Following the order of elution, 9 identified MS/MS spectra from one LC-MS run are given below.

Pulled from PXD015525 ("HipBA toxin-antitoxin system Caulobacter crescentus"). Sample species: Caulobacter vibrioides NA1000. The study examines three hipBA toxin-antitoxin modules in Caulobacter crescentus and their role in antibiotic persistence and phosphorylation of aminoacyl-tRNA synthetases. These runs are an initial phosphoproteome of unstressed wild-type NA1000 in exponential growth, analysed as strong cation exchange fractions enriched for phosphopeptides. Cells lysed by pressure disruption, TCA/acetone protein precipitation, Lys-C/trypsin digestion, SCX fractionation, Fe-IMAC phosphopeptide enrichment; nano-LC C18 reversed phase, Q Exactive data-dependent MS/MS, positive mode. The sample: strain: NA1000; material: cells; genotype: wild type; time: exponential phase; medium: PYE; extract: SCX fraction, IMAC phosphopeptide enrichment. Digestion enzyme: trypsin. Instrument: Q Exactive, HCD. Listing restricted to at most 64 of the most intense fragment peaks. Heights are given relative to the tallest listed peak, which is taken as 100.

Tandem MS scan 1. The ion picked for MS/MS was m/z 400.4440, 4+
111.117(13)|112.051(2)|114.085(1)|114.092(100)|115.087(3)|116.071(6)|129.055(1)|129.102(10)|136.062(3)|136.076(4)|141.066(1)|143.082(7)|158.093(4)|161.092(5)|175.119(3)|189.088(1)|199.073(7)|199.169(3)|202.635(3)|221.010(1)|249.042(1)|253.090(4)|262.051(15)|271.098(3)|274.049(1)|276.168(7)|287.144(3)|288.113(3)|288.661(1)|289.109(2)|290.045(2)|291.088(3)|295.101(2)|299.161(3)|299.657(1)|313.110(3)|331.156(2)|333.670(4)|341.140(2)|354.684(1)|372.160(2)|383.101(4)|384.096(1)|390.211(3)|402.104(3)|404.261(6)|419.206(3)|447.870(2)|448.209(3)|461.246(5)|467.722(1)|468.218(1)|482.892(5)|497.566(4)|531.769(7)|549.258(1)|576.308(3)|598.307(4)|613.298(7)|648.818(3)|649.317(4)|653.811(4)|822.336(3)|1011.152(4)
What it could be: {"STNAYNRTDGDTRK": "good"}
Fragment ions: 129.102 (y1-H2O), 136.076 (imm(Y)), 161.092 (a2), 189.088 (b2), 202.635 (y3++), 288.661 (y5++), 404.261 (y3), 531.769 (y9++), 576.308 (y5), 613.298 (y10++), 648.818 (y11++), 649.317 (y11++ isotope)

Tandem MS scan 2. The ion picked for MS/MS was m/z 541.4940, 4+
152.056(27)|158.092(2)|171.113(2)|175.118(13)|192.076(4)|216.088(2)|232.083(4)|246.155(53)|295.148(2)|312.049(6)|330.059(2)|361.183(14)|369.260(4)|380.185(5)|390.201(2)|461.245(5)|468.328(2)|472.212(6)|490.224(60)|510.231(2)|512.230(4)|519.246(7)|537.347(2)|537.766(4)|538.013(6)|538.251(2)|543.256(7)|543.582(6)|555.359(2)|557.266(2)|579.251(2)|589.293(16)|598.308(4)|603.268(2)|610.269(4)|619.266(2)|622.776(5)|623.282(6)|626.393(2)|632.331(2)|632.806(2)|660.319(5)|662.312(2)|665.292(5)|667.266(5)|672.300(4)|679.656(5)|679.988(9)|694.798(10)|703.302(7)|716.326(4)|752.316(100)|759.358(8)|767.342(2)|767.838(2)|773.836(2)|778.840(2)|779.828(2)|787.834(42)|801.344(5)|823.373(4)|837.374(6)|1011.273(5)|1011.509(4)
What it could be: {"AVDRDDETRADSGDAVEDAR": "firm"}
Fragment ions: 158.092 (y1-NH3), 171.113 (b2), 175.118 (y1), 246.155 (y2), 295.148 (y5++), 361.183 (y3), 472.212 (y4-H2O), 490.224 (y4), 557.266 (b5), 589.293 (y5), 622.776 (b11++), 623.282 (b11++ isotope), 672.300 (b6), 694.798 (b13++), 752.316 (b14++), 787.834 (b15++), 837.374 (b16++)

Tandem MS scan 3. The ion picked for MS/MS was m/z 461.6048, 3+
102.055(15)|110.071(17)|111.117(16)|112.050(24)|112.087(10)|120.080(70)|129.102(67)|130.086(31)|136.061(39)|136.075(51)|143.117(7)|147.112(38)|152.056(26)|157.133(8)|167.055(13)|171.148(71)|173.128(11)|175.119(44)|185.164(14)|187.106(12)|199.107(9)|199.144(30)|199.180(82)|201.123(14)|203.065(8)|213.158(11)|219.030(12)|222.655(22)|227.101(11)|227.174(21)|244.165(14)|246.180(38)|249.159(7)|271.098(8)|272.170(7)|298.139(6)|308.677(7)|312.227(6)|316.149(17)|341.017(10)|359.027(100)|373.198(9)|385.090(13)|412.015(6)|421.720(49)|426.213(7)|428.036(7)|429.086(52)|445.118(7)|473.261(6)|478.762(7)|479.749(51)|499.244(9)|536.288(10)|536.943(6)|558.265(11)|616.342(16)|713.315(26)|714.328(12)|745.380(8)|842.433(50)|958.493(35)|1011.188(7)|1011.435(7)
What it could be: {"VVIIPENRTDVK": "good"}
Fragment ions: 102.055 (imm(E)), 112.087 (imm(R-NH3)), 129.102 (y1-H2O), 130.086 (y1-NH3), 147.112 (y1), 171.148 (a2), 199.144 (b2), 246.180 (y2), 298.139 (internal TDV-H2O), 312.227 (b3), 316.149 (internal TDV), 479.749 (y8++), 536.288 (y9++), 713.315 (internal PENRTD), 958.493 (y8)

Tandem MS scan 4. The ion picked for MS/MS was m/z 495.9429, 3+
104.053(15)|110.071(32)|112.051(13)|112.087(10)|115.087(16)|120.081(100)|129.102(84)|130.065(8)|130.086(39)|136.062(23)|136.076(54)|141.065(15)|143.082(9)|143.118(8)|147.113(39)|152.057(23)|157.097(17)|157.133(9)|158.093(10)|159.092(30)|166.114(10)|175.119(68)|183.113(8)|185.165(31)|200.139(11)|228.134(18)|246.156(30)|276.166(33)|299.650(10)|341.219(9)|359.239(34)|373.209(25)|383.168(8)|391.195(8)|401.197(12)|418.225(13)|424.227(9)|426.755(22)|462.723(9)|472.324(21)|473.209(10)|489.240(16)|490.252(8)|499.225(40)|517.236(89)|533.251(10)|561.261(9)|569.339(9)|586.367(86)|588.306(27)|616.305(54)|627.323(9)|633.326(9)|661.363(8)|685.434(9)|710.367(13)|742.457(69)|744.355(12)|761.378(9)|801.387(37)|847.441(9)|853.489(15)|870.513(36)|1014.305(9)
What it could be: {"RDGSTVQGVNLIAR": "firm"}
Fragment ions: 112.087 (imm(R-NH3)), 129.102 (internal GV-CO), 157.097 (internal GV), 158.093 (y1-NH3), 175.119 (y1), 200.139 (internal VQ-CO), 228.134 (internal VQ), 246.156 (y2), 299.650 (b6-H2O++), 341.219 (internal NLI), 359.239 (y3), 401.197 (b8++), 472.324 (y4), 489.240 (a5), 499.225 (b5-H2O), 517.236 (b5), 569.339 (y5-NH3), 586.367 (y5), 588.306 (a6), 616.305 (b6), 685.434 (y6), 742.457 (y7), 801.387 (b8), 853.489 (y8-NH3), 870.513 (y8)

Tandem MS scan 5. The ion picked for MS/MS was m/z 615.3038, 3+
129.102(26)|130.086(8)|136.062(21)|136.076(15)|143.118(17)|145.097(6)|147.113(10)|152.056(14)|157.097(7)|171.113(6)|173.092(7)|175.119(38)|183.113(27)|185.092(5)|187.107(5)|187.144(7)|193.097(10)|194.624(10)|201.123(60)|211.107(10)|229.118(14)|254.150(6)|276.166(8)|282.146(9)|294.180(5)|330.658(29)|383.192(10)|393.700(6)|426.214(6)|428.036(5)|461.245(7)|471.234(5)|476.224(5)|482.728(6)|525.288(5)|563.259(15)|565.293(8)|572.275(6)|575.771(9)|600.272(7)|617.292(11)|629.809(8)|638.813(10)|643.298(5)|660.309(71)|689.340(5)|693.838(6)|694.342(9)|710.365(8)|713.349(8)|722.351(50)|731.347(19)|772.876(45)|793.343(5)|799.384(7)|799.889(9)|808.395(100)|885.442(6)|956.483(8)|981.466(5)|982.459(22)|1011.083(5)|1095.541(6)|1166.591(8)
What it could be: {"EVATGQERELAPSWDR": "firm"}
Fragment ions: 143.118 (internal VA-CO), 145.097 (internal AT-CO), 157.097 (internal PS-CO), 171.113 (internal VA), 173.092 (internal AT), 175.119 (y1), 185.092 (internal PS), 201.123 (a2), 211.107 (b2-H2O), 229.118 (b2), 282.146 (b3-H2O), 330.658 (y5++), 383.192 (b4-H2O), 471.234 (internal GQER), 476.224 (y3), 563.259 (y4), 565.293 (y9++), 629.809 (y10++), 660.309 (y5), 693.838 (y11++), 694.342 (y11++ isotope), 722.351 (y12++), 731.347 (y6), 772.876 (y13++), 799.384 (y14-H2O++), 799.889 (y14-NH3++), 808.395 (y14++), 982.459 (b9-H2O), 1095.541 (b10-H2O), 1166.591 (b11-H2O)

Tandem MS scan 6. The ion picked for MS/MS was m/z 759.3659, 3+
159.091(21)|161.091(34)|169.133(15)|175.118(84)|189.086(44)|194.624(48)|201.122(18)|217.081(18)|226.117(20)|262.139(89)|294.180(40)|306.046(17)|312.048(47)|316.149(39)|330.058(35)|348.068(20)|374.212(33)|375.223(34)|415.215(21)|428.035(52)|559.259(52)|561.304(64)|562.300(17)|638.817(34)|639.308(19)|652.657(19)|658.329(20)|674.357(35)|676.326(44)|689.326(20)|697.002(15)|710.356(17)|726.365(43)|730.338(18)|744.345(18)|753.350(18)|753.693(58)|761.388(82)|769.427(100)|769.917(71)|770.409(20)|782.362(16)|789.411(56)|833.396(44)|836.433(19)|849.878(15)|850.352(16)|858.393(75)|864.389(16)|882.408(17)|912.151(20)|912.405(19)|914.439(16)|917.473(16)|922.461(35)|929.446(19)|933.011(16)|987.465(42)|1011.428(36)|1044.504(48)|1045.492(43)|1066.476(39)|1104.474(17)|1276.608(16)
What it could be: {"STDEGDRKLDNQQLDWLDK": "firm"}
Fragment ions: 159.091 (imm(W)), 161.091 (a2), 189.086 (b2), 262.139 (y2), 375.223 (y3), 559.259 (b10++), 561.304 (y4), 658.329 (y5-H2O), 676.326 (y5), 744.345 (b13++), 753.350 (precursor-H2O+++), 753.693 (precursor-NH3+++), 789.411 (y6), 836.433 (y13++), 849.878 (b15-NH3++), 858.393 (b15++), 917.473 (y7), 922.461 (y15++), 1044.504 (y17++)

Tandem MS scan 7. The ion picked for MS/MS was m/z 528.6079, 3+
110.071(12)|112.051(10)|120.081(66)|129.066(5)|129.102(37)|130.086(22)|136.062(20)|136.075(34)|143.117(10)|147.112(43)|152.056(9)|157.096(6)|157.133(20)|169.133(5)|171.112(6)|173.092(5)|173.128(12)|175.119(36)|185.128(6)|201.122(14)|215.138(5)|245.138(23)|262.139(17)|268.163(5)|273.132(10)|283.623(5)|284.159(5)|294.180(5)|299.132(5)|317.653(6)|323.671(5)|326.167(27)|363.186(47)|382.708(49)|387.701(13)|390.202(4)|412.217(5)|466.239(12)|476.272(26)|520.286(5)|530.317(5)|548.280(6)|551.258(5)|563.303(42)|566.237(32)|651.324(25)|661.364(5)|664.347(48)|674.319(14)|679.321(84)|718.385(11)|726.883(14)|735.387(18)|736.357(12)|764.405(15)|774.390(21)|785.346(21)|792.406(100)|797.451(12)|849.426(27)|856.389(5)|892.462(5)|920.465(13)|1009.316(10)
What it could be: {"MYRDLLGATSITDK": "firm"}
Fragment ions: 129.066 (internal GA), 129.102 (y1-H2O), 130.086 (y1-NH3), 136.075 (imm(Y)), 143.117 (internal LG-CO), 147.112 (y1), 171.112 (internal LG), 173.092 (y3-H2O++), 173.128 (internal SI-CO), 201.122 (internal SI), 215.138 (internal IT), 262.139 (y2), 283.623 (b4++), 323.671 (y6-H2O++), 363.186 (y3), 387.701 (b6-H2O++), 476.272 (y4), 548.280 (internal YRDL), 563.303 (y5), 566.237 (b4), 651.324 (a5), 664.347 (y6), 679.321 (b5), 726.883 (y13++), 735.387 (y7), 764.405 (a6), 774.390 (b6-H2O), 792.406 (b6), 849.426 (b7), 892.462 (a8), 920.465 (b8)

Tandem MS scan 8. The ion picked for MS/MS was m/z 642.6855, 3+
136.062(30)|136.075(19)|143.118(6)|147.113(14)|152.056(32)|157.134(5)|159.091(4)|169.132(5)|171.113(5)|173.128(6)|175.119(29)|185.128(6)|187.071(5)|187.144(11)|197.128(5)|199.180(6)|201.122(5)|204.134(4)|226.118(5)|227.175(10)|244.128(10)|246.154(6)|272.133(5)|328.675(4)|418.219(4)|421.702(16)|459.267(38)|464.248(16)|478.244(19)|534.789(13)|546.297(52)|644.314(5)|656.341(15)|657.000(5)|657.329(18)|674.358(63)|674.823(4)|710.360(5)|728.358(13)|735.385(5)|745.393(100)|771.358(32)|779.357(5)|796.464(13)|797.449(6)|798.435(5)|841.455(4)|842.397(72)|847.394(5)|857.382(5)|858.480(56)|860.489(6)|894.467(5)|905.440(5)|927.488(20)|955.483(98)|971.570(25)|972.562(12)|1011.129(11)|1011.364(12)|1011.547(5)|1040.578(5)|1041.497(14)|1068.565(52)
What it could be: {"LERGEADAILLAQSGLNR": "firm"}
Fragment ions: 143.118 (internal GL-CO), 157.134 (internal AI-CO), 171.113 (internal GL), 175.119 (y1), 185.128 (internal AI), 187.071 (internal GE), 199.180 (internal IL-CO), 227.175 (internal IL), 272.133 (y2-NH3), 328.675 (b6++), 421.702 (b8++), 459.267 (y4), 478.244 (b9++), 534.789 (b10++), 546.297 (y5), 656.341 (b6), 657.329 (y6-NH3), 674.358 (y6), 728.358 (y7-NH3), 745.393 (y7), 771.358 (b7), 841.455 (y8-NH3), 842.397 (b8), 858.480 (y8), 927.488 (a9), 955.483 (b9), 971.570 (y9), 1040.578 (a10), 1068.565 (b10)

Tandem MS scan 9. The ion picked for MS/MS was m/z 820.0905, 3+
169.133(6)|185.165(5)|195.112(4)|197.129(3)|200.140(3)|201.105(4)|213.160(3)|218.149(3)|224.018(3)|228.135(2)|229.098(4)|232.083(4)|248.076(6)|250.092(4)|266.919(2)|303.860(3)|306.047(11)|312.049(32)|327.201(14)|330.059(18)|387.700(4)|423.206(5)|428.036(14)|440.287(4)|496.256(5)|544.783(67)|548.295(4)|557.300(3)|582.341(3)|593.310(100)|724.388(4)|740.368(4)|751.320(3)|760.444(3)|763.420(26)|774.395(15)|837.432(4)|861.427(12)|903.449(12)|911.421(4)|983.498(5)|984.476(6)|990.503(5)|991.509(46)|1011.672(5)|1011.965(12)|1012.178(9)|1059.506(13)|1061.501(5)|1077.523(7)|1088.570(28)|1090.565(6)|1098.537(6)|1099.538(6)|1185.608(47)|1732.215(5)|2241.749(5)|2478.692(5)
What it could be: {"LVNLSEGGGYSPVPPPMPVFAMAK": "good"}
Fragment ions: 169.133 (internal PV-CO), 185.165 (a2), 195.112 (internal PP), 197.129 (internal PV), 200.140 (y2-H2O), 201.105 (internal PM-CO), 213.160 (b2), 218.149 (y2), 228.135 (internal NL), 229.098 (internal PM), 327.201 (b3), 423.206 (internal PPPM), 440.287 (b4), 496.256 (y9++), 544.783 (y10++), 593.310 (y11++), 763.420 (y7), 990.503 (b10), 991.509 (y9), 1059.506 (b11-H2O), 1077.523 (b11), 1088.570 (y10), 1185.608 (y11)